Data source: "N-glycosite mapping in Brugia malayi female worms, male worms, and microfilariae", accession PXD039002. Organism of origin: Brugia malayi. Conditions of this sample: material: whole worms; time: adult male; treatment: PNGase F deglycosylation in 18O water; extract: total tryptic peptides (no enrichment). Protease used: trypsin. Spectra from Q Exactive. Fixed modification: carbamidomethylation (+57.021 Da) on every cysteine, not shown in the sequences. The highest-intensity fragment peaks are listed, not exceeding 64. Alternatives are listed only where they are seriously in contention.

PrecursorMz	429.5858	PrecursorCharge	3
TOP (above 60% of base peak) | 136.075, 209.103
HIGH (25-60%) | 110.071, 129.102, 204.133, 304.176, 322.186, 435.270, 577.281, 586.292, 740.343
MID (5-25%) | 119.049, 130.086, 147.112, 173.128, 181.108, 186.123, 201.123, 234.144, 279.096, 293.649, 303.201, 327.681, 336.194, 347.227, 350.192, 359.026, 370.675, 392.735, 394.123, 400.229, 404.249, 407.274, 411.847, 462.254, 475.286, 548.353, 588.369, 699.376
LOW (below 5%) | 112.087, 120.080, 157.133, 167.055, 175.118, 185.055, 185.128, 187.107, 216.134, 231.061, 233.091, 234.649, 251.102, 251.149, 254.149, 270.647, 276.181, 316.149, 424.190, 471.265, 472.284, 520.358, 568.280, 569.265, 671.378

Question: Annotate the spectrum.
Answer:
- 147.112: y1 +K
- 204.133: y2 +G
- 303.201: y3 +V
- 404.249: y4 +T
- 475.286: y5 +A
- 588.369: y6 +I
- 400.229: b3 +RKD
- 471.265: b4 +A
- 586.292: b5 +D
- 293.649: b5^2+
- 699.376: b6 +L
- 350.192: b6^2+
- 129.102: y1-18
- 130.086: y1-17
- 186.123: y2-18
- 187.107: y2-17
- 568.280: b5-18
- 569.265: b5-17
- 671.378: a6
- 112.087: Imm-R-17

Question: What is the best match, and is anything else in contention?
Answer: RKDADLIATVGK (prob. 99%)

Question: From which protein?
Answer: BMA-MYO-3 (Bma-myo-3, A0A1P6BIP7), residues 1096 to 1107.

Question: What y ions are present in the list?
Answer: y1, y2, y3, y4, y5 and y6.